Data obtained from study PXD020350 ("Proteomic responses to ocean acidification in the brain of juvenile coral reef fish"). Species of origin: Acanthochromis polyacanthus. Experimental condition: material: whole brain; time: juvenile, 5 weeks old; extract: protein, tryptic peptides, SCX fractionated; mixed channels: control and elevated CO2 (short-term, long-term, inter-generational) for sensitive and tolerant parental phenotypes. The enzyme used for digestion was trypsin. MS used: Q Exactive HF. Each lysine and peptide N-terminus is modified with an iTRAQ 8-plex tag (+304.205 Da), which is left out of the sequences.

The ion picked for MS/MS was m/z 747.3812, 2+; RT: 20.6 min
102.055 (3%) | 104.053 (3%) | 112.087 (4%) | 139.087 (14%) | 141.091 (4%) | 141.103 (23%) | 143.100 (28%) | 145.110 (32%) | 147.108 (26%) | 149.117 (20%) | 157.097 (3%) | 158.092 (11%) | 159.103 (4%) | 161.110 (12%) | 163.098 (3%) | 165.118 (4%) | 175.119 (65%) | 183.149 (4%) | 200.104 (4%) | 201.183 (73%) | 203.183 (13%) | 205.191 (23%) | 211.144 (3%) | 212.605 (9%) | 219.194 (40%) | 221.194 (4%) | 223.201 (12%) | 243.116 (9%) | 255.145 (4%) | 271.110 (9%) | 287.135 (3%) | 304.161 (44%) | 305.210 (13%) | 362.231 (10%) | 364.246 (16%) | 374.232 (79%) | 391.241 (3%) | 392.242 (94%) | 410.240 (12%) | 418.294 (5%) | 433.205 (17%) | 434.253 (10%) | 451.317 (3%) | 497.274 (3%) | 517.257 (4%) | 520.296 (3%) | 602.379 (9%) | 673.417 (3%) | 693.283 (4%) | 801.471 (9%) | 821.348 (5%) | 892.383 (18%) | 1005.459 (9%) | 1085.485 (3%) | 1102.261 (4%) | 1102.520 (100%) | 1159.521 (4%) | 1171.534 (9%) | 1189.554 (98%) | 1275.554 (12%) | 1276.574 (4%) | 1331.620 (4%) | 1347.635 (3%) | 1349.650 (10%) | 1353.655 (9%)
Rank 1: SPLAQMEEER (near certain, 99%)
Backbone bonds with an ion: 8 of 9
Order taken from the database: M6-E7
Peak labels:
* 175.119 = y1
* 304.161 = y2
* 433.205 = y3
* 693.283 = y5
* 821.348 = y6
* 892.383 = y7
* 1005.459 = y8
* 1102.520 = y9
* 392.242 = b1
* 602.379 = b3
* 673.417 = b4
* 801.471 = b5
* 158.092 = y1-NH3
* 287.135 = y2-NH3
* 1085.485 = y9-NH3
* 364.246 = a1
* 410.240 = internal PLAQ
* 102.055 = E immonium
* 104.053 = M immonium
* 112.087 = R-NH3 immonium
* 305.210 = tag ion